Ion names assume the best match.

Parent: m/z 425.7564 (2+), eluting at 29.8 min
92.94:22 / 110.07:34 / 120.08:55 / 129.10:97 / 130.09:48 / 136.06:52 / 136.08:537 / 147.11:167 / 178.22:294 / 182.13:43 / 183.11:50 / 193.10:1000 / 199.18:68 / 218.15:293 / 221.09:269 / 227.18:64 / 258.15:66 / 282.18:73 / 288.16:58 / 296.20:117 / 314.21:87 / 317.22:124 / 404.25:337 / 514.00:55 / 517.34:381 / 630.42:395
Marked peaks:
147.11,y(1)
218.15,y(2)
317.22,y(3)
404.25,y(4)
517.34,y(5)
630.42,y(6)
221.09,b(2)
129.10,y(1)-H2O
130.09,y(1)-NH3
193.10,a(2)
199.18,LL-CO internal
227.18,LL internal
258.15,SVA internal
296.20,LLS-H2O internal
314.21,LLS internal
136.08,Imm-Y
Hits:
1. GYLLSVAK (near certain, 99%)
Calculated monoisotopic mass: 849.4960 Da
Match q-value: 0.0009
Order not fixed by the main ion series: G1-Y2

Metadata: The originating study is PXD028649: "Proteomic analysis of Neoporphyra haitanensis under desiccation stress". The sample was taken from Pyropia haitanensis. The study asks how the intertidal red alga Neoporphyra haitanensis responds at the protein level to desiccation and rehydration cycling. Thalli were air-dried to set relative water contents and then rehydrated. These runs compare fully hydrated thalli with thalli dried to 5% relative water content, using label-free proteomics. Proteolytic enzyme: trypsin. Spectra were acquired by HCD fragmentation; the instrument was Orbitrap Fusion Lumos.